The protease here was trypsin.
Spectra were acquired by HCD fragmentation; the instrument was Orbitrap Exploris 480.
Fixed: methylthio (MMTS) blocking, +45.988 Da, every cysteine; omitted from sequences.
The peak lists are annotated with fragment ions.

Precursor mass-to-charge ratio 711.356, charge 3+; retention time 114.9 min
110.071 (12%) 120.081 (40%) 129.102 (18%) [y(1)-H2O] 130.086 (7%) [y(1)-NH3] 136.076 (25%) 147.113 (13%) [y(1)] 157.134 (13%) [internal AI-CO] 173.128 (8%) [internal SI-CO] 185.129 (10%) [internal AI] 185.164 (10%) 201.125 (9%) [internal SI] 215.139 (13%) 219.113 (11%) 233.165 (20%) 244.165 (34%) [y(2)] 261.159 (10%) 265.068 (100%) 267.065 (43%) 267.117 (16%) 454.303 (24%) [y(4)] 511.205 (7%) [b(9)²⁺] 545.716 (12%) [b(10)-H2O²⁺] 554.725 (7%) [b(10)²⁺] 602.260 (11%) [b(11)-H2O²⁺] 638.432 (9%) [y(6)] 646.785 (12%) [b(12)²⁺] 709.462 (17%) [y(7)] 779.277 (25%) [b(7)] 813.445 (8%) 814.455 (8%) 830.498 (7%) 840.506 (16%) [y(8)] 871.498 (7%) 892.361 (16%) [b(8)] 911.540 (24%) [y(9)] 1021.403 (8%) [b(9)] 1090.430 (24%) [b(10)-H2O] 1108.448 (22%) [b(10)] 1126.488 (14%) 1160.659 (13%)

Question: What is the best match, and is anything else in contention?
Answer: RGTDECAIESIAMAAIPIPK
Certainty: 99%

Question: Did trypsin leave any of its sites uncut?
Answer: 1, on the C-terminal side of R1.

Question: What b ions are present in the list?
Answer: b7, b8, b9, b10 and b12.

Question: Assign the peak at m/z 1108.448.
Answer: m/z 1108.448, ion b(10), the first 10 residues (RGTDECAIES), charge 1+.